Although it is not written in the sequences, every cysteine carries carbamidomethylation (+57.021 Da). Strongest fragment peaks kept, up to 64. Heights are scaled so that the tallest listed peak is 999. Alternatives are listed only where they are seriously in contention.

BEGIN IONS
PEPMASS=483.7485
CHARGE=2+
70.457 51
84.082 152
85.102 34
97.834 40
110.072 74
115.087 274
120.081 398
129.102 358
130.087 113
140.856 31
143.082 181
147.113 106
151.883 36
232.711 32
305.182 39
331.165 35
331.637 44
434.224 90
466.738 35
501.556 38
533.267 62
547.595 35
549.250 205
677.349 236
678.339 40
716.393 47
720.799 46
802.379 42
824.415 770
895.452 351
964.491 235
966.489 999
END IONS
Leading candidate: AAFKDEGTK (high, 99%)
PTMs: none
Elemental formula: C42H67N11O15
Theoretical neutral mass: 965.4818 Da
Mass error: +0.7 ppm
Matched intensity: 84%
Bonds covered: 7 of 8
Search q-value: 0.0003
Precursor neutral mass: 965.482 Da
Residues the ladder does not order: G7-T8
Labelled peaks:
- prec+, 966.489
- y7+, 824.415
- immonium F, 120.081
- y1-H2O+, 129.102
- y8+, 895.452
- a2+, 115.087
- y6+, 677.349
- y5+, 549.250
- b2+, 143.082
- immonium K-NH3, 84.082
- y1-NH3+, 130.087
- y1+, 147.113
- y4+, 434.224
- b5+, 533.267
- b8-H2O+, 802.379
- y3+, 305.182

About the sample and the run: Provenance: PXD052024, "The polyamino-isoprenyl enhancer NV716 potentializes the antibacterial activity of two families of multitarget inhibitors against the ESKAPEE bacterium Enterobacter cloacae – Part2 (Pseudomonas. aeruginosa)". Source species: Pseudomonas aeruginosa BWHPSA046. The peptides come from proteins digested with trypsin. MS/MS acquired on Q Exactive Plus. Fragments with a clear isotope pattern were recalculated as singly charged ions.